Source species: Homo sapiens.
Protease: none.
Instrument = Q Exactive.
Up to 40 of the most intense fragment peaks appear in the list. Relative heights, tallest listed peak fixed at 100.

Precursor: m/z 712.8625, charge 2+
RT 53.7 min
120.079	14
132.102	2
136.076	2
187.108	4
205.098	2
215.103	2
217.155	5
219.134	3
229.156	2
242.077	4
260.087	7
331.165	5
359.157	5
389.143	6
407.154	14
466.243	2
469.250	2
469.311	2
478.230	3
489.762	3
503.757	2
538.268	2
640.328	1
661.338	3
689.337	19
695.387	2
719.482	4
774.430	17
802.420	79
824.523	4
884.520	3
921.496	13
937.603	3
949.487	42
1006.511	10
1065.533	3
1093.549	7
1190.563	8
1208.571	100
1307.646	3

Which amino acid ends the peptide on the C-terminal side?
Valine (V).

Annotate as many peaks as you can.
mz,ion
217.16,y2
469.25,b5
689.34,b7
802.42,b8
949.49,b9
1006.51,b10
503.76,b10^2
1093.55,b11
1208.57,b12
1307.65,b13
466.24,b9-18^2
538.27,b11-18^2
1190.56,b12-18
661.34,a7
774.43,a8
921.50,a9
187.11,int. DV-28
205.10,int. FG
215.10,int. DV
242.08,int. GSD-18
260.09,int. GSD
359.16,int. GSDV
407.15,int. FGSD
120.08,Imm-F
136.08,Imm-Y

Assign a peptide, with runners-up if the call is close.
SPRGAGYLFGSDVV
Estimated probability: 99%

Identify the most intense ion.
The signal at m/z 1208.571 corresponds to b12, namely the first 12 residues (SPRGAGYLFGSD), charge 1+.

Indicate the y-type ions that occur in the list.
y2.

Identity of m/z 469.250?
Peak m/z 469.250 -> b5: the first 5 residues (SPRGA), charge 1+.